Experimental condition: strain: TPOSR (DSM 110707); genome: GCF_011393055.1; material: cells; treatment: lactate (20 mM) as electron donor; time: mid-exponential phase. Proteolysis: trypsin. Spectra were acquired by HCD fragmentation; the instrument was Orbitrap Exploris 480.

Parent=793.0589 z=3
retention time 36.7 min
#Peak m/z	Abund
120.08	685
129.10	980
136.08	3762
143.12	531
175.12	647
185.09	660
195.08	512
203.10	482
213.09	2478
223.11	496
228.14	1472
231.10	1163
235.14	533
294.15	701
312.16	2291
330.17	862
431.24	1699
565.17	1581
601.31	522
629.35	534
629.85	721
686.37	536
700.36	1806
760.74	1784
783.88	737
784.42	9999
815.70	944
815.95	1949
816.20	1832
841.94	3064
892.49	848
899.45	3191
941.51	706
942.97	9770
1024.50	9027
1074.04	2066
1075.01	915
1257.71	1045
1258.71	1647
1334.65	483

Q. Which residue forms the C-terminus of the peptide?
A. Arginine, i.e. R.

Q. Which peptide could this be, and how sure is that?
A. ETVYSDDPVAVARLWEDQGAR [99%]

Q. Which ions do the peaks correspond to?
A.
175.12 → y(1)
431.24 → y(4)
601.31 → y(10)++
686.37 → y(12)++
784.42 → y(14)++
841.94 → y(15)++
899.45 → y(16)++
942.97 → y(17)++
1024.50 → y(18)++
1074.04 → y(19)++
231.10 → b(2)
330.17 → b(3)
213.09 → b(2)-H2O
312.16 → b(3)-H2O
203.10 → a(2)
136.08 → Y immonium

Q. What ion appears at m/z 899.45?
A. m/z 899.45 is due to y(16)++, that is, the last 16 residues (DDPVAVARLWEDQGAR), charge 2+.

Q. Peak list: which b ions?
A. b2 and b3.

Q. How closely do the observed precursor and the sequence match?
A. The error is +8.5 ppm relative to the theoretical m/z of 793.0521.